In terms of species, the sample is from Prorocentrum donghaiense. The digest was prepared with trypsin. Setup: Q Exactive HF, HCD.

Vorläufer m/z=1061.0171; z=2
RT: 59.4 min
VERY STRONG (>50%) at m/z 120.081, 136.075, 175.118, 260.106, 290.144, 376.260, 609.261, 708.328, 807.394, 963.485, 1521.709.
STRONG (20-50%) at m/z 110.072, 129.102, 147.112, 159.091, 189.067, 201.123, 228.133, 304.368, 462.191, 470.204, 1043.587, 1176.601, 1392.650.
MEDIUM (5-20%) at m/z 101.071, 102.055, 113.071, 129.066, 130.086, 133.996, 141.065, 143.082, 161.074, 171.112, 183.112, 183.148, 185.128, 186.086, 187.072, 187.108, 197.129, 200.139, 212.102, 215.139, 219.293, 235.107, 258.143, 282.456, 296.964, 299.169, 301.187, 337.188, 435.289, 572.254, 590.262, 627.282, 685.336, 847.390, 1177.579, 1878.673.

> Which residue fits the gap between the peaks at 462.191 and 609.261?
Taking the difference yields 147.070, in agreement with phenylalanine (F), residue mass 147.068.

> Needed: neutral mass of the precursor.
Take the m/z, subtract 1.00728, multiply what remains by 2, and you get 2120.020 Da.

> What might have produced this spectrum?
GMALNLETDNVGVVVFGDDR (firm, 99%)

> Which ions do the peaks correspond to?
120.081 (imm. F); 963.485 (y9); 290.144 (y2); 175.118 (y1); 260.106 (b3); 807.394 (y7); 609.261 (y5); 708.328 (y6); 1521.709 (y14); 189.067 (b2); 228.133 (internal-LN); 462.191 (y4); 470.204 (b5-NH3); 1176.601 (y11); 185.128 (internal-AL); 161.074 (a2); 299.169 (internal-ALN); 102.055 (imm. E); 200.139 (internal-LN-CO)

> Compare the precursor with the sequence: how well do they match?
Calc. m/z 1061.0177, error -0.6 ppm.

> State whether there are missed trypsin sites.
No site was missed.

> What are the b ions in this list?
b2 and b3.